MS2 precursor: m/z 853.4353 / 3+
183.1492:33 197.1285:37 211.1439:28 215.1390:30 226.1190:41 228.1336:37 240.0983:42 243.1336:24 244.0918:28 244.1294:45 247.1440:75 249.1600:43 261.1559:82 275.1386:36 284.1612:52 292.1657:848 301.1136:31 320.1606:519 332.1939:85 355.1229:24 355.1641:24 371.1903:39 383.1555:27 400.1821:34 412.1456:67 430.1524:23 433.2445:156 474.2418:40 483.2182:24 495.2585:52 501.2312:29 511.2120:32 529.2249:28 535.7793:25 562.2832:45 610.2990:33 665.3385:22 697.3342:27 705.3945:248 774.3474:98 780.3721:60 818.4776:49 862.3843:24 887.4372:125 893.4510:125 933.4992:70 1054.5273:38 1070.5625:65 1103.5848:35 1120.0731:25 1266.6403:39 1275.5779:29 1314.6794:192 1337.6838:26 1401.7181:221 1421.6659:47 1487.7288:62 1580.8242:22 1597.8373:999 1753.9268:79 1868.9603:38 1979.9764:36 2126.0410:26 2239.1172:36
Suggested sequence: (cam)-VYIEQDGVPVSPFHDIPLYANK - 70%
Precursor neutral mass: 2557.284 Da
Ions assigned:
mz,ion
183.1492,internal IP-CO
197.1285,internal VP
211.1439,internal IP
215.1390,internal IE-CO
243.1336,internal IE
244.0918,internal QD
244.1294,y2-NH3
261.1559,y2
284.1612,internal PVS
292.1657,a2
301.1136,internal QDG
320.1606,b2
332.1939,y3
371.1903,internal IEQ
400.1821,internal QDGV
433.2445,b3
495.2585,y4
535.7793,y9²⁺
562.2832,b4
610.2990,internal PFHDI
665.3385,internal PVSPFH
705.3945,y6
818.4776,y7
862.3843,b7
933.4992,y8
1054.5273,y19-H2O²⁺
1070.5625,y9
1120.0731,y20²⁺
1314.6794,y11
1401.7181,y12
1580.8242,y14-NH3
1597.8373,y14
1753.9268,y16
1868.9603,y17
1979.9764,y18-NH3
2126.0410,y19
2239.1172,y20

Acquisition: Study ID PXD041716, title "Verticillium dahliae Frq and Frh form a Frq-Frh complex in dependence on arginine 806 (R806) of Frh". The biological source of the sample is Verticillium dahliae JR2. The sample: strain: JR2; material: mycelium; medium: simulated xylem medium; time: 2 days; extract: GFP pull-down eluate. The digest was prepared with trypsin. Which instrument? Q Exactive HF. The software merged each recognised isotope cluster into one peak at charge 1.